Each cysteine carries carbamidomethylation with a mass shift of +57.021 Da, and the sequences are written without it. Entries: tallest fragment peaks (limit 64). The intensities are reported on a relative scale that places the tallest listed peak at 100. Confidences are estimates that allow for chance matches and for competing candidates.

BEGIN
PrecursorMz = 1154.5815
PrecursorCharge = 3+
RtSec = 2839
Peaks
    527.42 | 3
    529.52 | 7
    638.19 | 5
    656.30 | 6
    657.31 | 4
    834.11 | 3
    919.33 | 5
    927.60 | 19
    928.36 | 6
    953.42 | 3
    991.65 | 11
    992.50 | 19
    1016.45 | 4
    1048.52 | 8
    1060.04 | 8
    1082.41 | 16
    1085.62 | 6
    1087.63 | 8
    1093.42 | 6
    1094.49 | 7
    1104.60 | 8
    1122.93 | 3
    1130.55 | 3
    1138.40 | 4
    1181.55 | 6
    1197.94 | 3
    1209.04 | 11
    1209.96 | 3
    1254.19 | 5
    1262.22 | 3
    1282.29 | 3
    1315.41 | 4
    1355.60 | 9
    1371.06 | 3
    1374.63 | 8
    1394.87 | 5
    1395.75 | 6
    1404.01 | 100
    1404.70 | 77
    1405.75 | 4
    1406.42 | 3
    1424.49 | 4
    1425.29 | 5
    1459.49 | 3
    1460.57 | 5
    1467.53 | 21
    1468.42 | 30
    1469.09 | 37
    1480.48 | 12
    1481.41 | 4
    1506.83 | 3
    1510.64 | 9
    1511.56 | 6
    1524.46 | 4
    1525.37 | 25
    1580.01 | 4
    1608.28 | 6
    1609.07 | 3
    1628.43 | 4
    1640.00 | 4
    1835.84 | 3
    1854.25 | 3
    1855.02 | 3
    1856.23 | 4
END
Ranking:
1. ALTQLEPGEEWLLKPEPSEDNPCLWSPGIR - probable, 90%
Mods: only the fixed ones; Theoretical neutral mass: 3460.6973 Da; Precursor mass error: +7.3 ppm; Intensity explained: 44%; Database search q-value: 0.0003; Protein match: L-glutamate gamma-semialdehyde dehydrogenase (Amuc_2066, B2UPA5); Protein's organism: Akkermansia muciniphila; Measured neutral mass: 3460.723 Da
Assignments: 1085.62: y9, 927.60: y16++, 991.65: y17++, 1104.60: y19++, 1197.94: y20++, 1262.22: y21++, 1355.60: y23++, 1404.01: y24++, 1468.42: y25++, 527.42: b5, 656.30: b6, 1480.48: b13, 1374.63: b24++, 1467.53: b25++, 1510.64: b26++, 1181.55: y10-H2O, 1835.84: y16-H2O, 1087.63: y28-H2O+++ or y28-NH3+++, 657.31: b6 iso1, 1481.41: b13 iso1

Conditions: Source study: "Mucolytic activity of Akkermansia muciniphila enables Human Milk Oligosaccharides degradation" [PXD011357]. Organism of origin: Akkermansia muciniphila ATCC BAA-835. Recorded for this sample: strain: Muc T (ATCC BAA-835); material: cells; genotype: wild type; medium: basal medium with 0.5% purified mucin; time: 15 h. Enzymatic digestion was performed using trypsin. Mass spectrometer: LTQ Orbitrap. Fragmentation method: CID. Low-resolution MS/MS; allow 0.5 m/z on fragment masses.